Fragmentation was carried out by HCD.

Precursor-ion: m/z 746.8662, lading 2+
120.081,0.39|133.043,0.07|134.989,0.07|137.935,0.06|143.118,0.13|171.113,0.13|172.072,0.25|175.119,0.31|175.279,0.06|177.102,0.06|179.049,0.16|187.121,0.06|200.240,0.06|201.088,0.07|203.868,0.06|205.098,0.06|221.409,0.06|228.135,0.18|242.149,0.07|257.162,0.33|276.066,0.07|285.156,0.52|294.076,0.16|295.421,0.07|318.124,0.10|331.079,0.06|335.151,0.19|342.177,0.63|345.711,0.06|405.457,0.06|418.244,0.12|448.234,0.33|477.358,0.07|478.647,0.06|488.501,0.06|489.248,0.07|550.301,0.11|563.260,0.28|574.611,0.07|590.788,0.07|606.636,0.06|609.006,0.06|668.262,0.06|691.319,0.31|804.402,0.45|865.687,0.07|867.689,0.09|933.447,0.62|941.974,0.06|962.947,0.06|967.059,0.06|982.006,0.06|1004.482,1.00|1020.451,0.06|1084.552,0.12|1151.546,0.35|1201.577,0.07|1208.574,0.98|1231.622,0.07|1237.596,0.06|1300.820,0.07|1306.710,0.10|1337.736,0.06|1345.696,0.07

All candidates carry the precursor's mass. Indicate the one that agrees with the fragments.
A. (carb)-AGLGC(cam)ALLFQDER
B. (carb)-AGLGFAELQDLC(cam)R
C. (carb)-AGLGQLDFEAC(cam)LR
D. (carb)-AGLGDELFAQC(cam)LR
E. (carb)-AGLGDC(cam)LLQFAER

The peptide is (carb)-AGLGFAELQDLC(cam)R (B).

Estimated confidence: 99%
Peak annotations:
120.081: imm(F)
133.043: imm(C(cam))
143.118: internal GL-CO
171.113: internal GL
172.072: b2
175.119: y1
177.102: internal GF-CO
201.088: internal AE
205.098: internal GF
228.135: internal GLG
242.149: internal LQ
257.162: a3
285.156: b3
318.124: y2-NH3
335.151: y2
342.177: b4
448.234: y3
489.248: b5
563.260: y4
691.319: y5
804.402: y6
933.447: y7
1004.482: y8
1151.546: y9
1208.574: y10